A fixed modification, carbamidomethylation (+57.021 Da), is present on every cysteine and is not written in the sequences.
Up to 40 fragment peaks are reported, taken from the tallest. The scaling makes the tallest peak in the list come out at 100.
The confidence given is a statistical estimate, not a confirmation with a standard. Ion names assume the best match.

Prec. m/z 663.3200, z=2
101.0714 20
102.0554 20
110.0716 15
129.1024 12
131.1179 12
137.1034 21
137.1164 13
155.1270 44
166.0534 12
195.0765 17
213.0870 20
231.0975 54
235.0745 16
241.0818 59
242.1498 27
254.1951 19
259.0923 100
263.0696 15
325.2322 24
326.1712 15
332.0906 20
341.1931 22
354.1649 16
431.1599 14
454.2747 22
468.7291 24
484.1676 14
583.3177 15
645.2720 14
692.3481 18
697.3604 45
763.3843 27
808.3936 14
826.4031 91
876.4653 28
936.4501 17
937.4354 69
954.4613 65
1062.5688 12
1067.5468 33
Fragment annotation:
ion	m/z
Imm-Q	101.0714
Imm-E	102.0554
Leading candidate: [Carbamyl]-SKLQENFCTR (60%); else something unlisted (40%)
Neutral mass: 1324.625 Da

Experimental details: The sample originates from Homo sapiens. Experimental condition: strain: HEK293; material: cells; extract: total proteome; method: SILAC labelling; fraction: 04. The digest was prepared with trypsin. Fragmented using HCD.